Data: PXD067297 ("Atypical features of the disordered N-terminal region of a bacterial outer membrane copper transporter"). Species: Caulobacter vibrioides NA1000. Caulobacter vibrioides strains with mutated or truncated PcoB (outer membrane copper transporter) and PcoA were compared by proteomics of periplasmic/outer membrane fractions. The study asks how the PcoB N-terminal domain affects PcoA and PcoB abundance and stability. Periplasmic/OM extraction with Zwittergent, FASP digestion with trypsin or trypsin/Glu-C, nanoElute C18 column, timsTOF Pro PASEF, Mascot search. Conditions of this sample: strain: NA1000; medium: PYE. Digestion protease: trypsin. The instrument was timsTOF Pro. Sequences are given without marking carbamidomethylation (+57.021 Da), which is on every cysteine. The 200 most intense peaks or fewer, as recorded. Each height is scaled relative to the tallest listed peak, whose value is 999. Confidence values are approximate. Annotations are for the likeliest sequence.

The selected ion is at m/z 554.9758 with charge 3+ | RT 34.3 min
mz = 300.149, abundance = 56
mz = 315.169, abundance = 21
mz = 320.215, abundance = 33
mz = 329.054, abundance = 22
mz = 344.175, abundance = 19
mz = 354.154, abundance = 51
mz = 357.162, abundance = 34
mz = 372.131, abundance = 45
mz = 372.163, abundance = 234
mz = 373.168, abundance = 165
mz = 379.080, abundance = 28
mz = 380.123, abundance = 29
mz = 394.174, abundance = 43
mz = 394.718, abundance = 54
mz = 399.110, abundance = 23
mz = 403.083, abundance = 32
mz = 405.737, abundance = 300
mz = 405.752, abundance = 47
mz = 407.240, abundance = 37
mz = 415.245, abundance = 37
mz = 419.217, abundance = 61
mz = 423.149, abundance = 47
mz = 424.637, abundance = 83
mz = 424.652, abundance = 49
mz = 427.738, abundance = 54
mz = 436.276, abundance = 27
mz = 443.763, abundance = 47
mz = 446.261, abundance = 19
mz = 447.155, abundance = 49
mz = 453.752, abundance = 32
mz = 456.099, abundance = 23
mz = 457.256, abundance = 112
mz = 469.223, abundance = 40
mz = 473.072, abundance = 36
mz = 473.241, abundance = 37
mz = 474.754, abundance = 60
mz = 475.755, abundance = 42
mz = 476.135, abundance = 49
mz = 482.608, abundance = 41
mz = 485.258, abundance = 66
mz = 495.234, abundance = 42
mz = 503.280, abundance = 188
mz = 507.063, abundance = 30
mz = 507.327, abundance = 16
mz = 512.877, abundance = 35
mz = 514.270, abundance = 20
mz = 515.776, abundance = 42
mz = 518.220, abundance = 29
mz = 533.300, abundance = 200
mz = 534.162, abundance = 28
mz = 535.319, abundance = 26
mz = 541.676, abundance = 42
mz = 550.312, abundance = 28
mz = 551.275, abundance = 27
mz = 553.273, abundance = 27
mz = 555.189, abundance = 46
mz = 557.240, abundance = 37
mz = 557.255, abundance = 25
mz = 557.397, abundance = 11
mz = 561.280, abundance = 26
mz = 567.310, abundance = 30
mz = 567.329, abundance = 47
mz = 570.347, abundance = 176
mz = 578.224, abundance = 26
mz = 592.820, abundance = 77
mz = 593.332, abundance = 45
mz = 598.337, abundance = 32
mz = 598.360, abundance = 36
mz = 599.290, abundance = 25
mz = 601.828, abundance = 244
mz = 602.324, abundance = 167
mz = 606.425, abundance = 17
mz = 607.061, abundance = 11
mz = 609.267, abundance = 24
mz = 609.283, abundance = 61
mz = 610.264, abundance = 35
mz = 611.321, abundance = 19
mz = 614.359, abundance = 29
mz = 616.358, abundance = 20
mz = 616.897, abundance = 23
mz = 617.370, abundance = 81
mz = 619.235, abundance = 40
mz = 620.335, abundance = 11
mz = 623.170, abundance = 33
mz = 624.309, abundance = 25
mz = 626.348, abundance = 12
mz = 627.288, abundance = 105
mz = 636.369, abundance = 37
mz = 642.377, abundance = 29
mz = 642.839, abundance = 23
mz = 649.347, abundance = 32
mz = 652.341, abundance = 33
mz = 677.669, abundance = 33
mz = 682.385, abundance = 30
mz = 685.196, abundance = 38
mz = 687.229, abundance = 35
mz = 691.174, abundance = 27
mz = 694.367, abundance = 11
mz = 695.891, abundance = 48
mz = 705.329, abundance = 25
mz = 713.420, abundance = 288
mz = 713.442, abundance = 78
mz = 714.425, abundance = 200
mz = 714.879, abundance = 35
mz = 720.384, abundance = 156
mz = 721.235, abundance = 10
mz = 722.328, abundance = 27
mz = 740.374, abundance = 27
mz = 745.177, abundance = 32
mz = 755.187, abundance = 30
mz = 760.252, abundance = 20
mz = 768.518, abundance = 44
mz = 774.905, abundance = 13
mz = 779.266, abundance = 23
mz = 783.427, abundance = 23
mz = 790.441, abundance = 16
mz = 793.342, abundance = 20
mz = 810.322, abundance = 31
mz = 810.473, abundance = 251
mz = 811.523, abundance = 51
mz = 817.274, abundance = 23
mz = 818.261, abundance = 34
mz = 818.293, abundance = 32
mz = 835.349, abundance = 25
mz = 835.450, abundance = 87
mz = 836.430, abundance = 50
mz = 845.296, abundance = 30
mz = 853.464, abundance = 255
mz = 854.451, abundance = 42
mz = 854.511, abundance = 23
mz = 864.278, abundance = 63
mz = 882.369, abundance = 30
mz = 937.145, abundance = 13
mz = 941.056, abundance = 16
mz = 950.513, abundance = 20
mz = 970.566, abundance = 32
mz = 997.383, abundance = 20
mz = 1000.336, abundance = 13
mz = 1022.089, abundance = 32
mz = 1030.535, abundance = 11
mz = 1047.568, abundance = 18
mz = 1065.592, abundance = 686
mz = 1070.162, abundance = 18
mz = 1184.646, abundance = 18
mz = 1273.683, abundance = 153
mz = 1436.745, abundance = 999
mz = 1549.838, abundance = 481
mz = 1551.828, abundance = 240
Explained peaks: 446.26 = y4 | 503.28 = y5 | 616.36 = y6 | 713.42 = y7 | 810.47 = y8 | 405.74 = y8^2+ | 1065.59 = y11 | 533.30 = y11^2+ | 601.83 = y12^2+ | 1273.68 = y13 | 1436.75 = y14 | 1549.84 = y15 | 598.34 = b5 | 853.46 = b8 | 950.51 = b9 | 1047.57 = b10 | 315.17 = y3-H2O | 598.36 = y6-H2O | 1184.65 = y12-H2O | 592.82 = y12-H2O^2+ | 835.45 = b8-H2O | 469.22 = int YAHP | 535.32 = int PPLGLG | 567.31 = int PLGLGE | 602.32 = y12^2+ M+1 | 714.43 = y7 M+1
Peptide: LLYAHPSAPPLGLGEK
Certainty: 0.99
Formula: C78H123N19O21
Bonds covered: 10 of 15
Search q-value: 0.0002
Protein's organism: Caulobacter vibrioides
Precursor neutral mass: 1661.906 Da
Termini: one end was not made by the enzyme
Order not fixed by the main ion series: P6-A8, L13-K16